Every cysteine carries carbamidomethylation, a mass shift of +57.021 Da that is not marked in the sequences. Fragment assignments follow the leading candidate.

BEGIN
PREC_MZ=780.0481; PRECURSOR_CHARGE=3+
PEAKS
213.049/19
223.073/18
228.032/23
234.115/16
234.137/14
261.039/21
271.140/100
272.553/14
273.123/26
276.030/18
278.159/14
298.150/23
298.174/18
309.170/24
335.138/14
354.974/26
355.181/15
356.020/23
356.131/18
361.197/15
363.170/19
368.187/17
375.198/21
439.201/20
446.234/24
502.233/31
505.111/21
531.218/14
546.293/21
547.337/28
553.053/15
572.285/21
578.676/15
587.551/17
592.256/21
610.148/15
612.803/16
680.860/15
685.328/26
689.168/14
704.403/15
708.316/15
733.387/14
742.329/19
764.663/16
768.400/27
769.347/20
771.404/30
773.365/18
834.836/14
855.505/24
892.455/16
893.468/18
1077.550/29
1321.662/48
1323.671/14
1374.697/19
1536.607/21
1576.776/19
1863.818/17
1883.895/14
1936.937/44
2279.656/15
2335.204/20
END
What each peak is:
547.337,y4+
733.387,y6+ +GE
446.234,y8++ +AS
1077.550,y9+ +W
612.803,y10++ +F
1321.662,y11+ +P
768.400,y13++ +TL
1936.937,y17+
271.140,b3+ +AQA
531.218,b5+ +ME
Proposed peptide: AQAMETNGTLPFWASGEPFKR, probability 99%
PTMs: none
Calculated monoisotopic mass: 2337.1212 Da
Precursor mass error: +0.5 ppm
Intensity explained: 25%
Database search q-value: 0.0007
Source protein: Delta(3,5)-Delta(2,4)-dienoyl-CoA isomerase (DCI1, Q08558)
Residues: 238-258
Organism: Saccharomyces cerevisiae
Neutral mass: 2337.122 Da
Order taken from the database: A1-A3, T6-G8, T9-L10, A14-S15, G16-E17, P18-R21

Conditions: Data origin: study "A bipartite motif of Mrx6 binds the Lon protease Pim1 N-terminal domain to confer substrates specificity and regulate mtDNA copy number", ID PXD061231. Species sampled: Saccharomyces cerevisiae. For digestion, trypsin was used. Instrument = impact II. Note that fragments of known charge are reported as if singly charged.